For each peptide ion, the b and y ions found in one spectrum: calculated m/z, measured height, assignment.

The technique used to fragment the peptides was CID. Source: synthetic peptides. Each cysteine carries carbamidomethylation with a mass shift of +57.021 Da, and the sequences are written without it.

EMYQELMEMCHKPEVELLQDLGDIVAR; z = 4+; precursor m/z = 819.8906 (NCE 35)
246.156	3	y_2
261.090	1	b_2
287.171	1	y_5^2
345.224	7	y_3
372.224	1	y_7^2
424.154	1	b_3
429.738	3	y_8^2
458.309	13	y_4
493.767	5	y_9^2
537.554	2	b_12^3
550.309	1	y_10^2
552.212	2	b_4
573.336	20	y_5
606.851	1	y_11^2
630.357	100	y_6
671.372	1	y_12^2
681.255	2	b_5
720.906	7	y_13^2
726.651	6	b_17^3
741.714	14	y_19^3
743.441	18	y_7
764.345	82	b_18^3
784.728	5	y_20^3
785.428	3	y_14^2
794.339	9	b_6
805.827	6	b_12^2
807.032	19	b_19^3
828.408	5	y_21^3
833.954	3	y_15^2
854.354	1	b_13^2
858.468	26	y_8
918.875	2	b_14^2
925.379	2	b_7
940.418	8	b_23^3
966.531	1	y_17^2
986.527	10	y_9
1032.930	2	b_16^2
1034.815	1	b_26^3
1046.546	2	y_18^2
1054.422	1	b_8
1089.472	15	b_17^2
1176.588	1	y_20^2
1185.463	1	b_9
1210.044	7	b_19^2
1212.695	1	y_11
1298.650	1	y_22^2
1324.099	1	b_21^2
1341.737	1	y_12
1363.172	1	y_23^2
1440.806	1	y_13
1466.665	1	b_24^2
1482.552	1	b_11
1508.732	1	y_25^2
1569.848	1	y_14

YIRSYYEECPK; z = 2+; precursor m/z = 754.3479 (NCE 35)
244.166	24	y_2
277.155	2	b_2
331.644	1	y_5^2
342.179	1	b_5^2
404.196	25	y_3
423.711	1	b_6^2
433.256	9	b_3
488.232	1	b_7^2
520.288	3	b_4
533.239	32	y_4
552.753	3	b_8^2
616.274	6	y_9^2
632.769	2	b_9^2
662.281	9	y_5
672.816	3	y_10^2
681.295	1	b_10^2
683.351	8	b_5
825.345	12	y_6
846.414	17	b_6
975.457	67	b_7
988.408	7	y_7
1075.440	21	y_8
1104.500	76	b_8
1231.541	3	y_9
1264.530	100	b_9
1344.625	1	y_10
1361.583	1	b_10

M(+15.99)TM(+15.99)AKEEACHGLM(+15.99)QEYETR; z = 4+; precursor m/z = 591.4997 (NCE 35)
175.119	2	y_1
203.108	2	y_3^2
249.090	3	b_2
276.167	15	y_2
284.640	5	y_4^2
298.133	3	b_5^2
349.161	1	y_5^2
396.126	3	b_3
405.209	27	y_3
407.828	6	b_10^3
413.190	10	y_6^2
427.175	8	b_7^2
427.196	8	y_10^3
462.694	12	b_8^2
464.530	8	b_12^3
467.163	5	b_4
480.540	12	y_11^3
486.708	15	y_7^2
504.219	11	y_12^3
513.542	32	b_13^3
543.250	11	y_8^2
547.233	23	y_13^3
556.228	41	b_14^3
568.273	100	y_4
595.258	1	b_5
599.242	12	b_15^3
611.238	3	b_10^2
640.290	6	y_10^2
656.624	8	y_16^3
696.291	23	b_12^2
696.611	23	b_17^3
697.315	22	y_5
705.636	16	y_17^3
724.300	4	b_6
730.293	14	b_18^3
739.319	13	y_18^3
755.824	8	y_12^2
769.809	52	b_13^2
825.374	17	y_6
833.838	28	b_14^2
853.343	2	b_7
884.867	1	y_14^2
924.380	2	b_8
972.409	3	y_7
979.891	1	b_16^2
984.433	1	y_16^2
1057.951	1	y_17^2
1085.493	1	y_8

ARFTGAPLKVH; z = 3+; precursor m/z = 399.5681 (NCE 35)
128.076	1	y_2^2
156.077	5	y_1
188.111	1	b_3^2
192.124	1	y_3^2
228.146	1	b_2
238.634	1	b_4^2
248.666	1	y_4^2
255.145	3	y_2
267.145	1	b_5^2
297.192	100	y_5^2
302.664	7	b_6^2
332.711	5	y_6^2
351.190	5	b_7^2
361.221	1	y_7^2
375.214	1	b_3
383.240	11	y_3
407.732	1	b_8^2
471.780	1	b_9^2
476.262	1	b_4
485.279	1	y_9^2
496.324	11	y_4
521.314	8	b_10^2
533.283	14	b_5
563.330	1	y_10^2
593.377	27	y_5
604.320	45	b_6
664.414	1	y_6
701.373	1	b_7
721.436	1	y_7
814.457	1	b_8
942.552	1	b_9

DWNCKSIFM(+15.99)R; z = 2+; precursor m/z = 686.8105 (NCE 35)
302.114	7	b_2
322.154	2	y_2
335.173	1	y_5^2
399.221	3	y_6^2
416.156	3	b_3
469.223	12	y_3
479.236	4	y_7^2
526.237	3	b_8^2
536.257	26	y_8^2
576.187	10	b_4
582.307	9	y_4
629.297	100	y_9^2
669.339	49	y_5
704.282	2	b_5
791.314	5	b_6
797.434	16	y_6
904.398	5	b_7
957.464	15	y_7
1051.467	1	b_8
1071.507	7	y_8
1198.502	2	b_9

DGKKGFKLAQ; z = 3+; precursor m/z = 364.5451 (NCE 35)
147.076	29	y_1
151.079	1	b_3^2
173.056	3	b_2
215.126	2	b_4^2
218.114	4	y_2
230.150	2	y_4^2
243.637	2	b_5^2
301.151	5	b_3
303.684	15	y_5^2
331.198	5	y_3
332.195	3	y_6^2
381.219	12	b_7^2
396.242	6	y_7^2
429.246	13	b_4
437.761	17	b_8^2
459.293	17	y_4
460.290	14	y_8^2
473.279	100	b_9^2
486.267	5	b_5
488.801	28	y_9^2
606.361	2	y_5
633.336	2	b_6
663.382	2	y_6
761.430	1	b_7
791.477	1	y_7

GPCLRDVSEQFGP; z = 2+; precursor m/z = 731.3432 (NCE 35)
315.112	4	b_3
320.160	11	y_3
428.196	1	b_4
443.216	1	b_8^2
448.219	9	y_4
507.737	2	b_9^2
571.767	12	b_10^2
574.291	2	y_10^2
577.262	5	y_5
584.297	11	b_5
645.301	41	b_11^2
654.306	1	y_11^2
664.294	43	y_6
673.812	100	b_12^2
699.324	15	b_6
702.832	17	y_12^2
763.362	6	y_7
798.393	42	b_7
878.389	4	y_8
885.425	15	b_8
1014.467	42	b_9
1034.490	5	y_9
1142.526	40	b_10
1147.574	14	y_10
1289.594	23	b_11
1307.605	2	y_11
1346.616	8	b_12

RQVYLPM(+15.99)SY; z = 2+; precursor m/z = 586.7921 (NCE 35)
182.081	2	y_1
269.113	12	y_2
285.167	1	b_2
379.221	1	b_6^2
384.235	6	b_3
416.149	1	y_3
452.739	5	b_7^2
496.255	20	b_8^2
513.201	82	y_4
547.299	13	b_4
626.285	12	y_5
660.383	100	b_5
757.436	1	b_6
789.349	4	y_6
888.417	1	y_7
904.471	22	b_7
991.503	4	b_8
1016.476	1	y_8

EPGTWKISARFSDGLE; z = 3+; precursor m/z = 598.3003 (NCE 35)
227.103	4	b_2
261.145	6	y_2
284.124	1	b_3
318.166	5	y_3
350.177	2	b_6^2
385.172	3	b_4
412.201	2	y_7^2
433.193	8	y_4
447.719	2	y_8^2
450.235	2	b_8^2
491.235	4	y_9^2
520.225	6	y_5
547.777	4	y_10^2
571.251	7	b_5
611.825	9	y_11^2
637.338	3	b_11^2
667.293	7	y_6
680.854	3	b_12^2
699.346	4	b_6
704.865	8	y_12^2
738.367	6	b_13^2
755.388	4	y_13^2
766.878	9	b_14^2
783.899	22	y_14^2
812.430	3	b_7
823.394	100	y_7
823.420	100	b_15^2
832.426	4	y_15^2
894.432	2	y_8
899.462	2	b_8
970.499	1	b_9
981.464	5	y_9
1094.548	1	y_10
1509.770	1	y_13

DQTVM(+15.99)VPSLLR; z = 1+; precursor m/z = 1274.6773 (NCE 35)
401.287	1	y_3
488.319	1	y_4
585.372	5	y_5
591.244	1	b_5
684.440	5	y_6
690.313	1	b_6
787.365	1	b_7
831.476	1	y_7
874.398	1	b_8
930.544	1	y_8
987.482	1	b_9
1031.592	2	y_9
1100.566	2	b_10
1159.650	100	y_10

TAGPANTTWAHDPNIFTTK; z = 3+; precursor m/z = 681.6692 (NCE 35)
230.114	1	b_3
248.160	1	y_2
327.166	1	b_4
349.208	1	y_3
362.205	1	y_6^2
398.203	1	b_5
410.732	1	y_7^2
468.245	1	y_8^2
496.277	1	y_4
512.246	1	b_6
536.775	2	y_9^2
554.762	1	b_11^2
572.293	1	y_10^2
609.361	1	y_5
612.276	4	b_12^2
613.294	2	b_7
665.333	2	y_11^2
714.342	1	b_8
715.857	4	y_12^2
717.823	1	b_14^2
723.404	1	y_6
766.381	6	y_13^2
774.365	1	b_15^2
820.456	5	y_7
823.402	7	y_14^2
847.900	1	b_16^2
858.921	6	y_15^2
898.424	1	b_17^2
900.421	1	b_9
907.447	22	y_16^2
935.958	100	y_17^2
971.458	3	b_10
971.476	3	y_18^2
1072.542	1	y_9
1143.579	1	y_10
1223.544	1	b_12
1329.659	1	y_11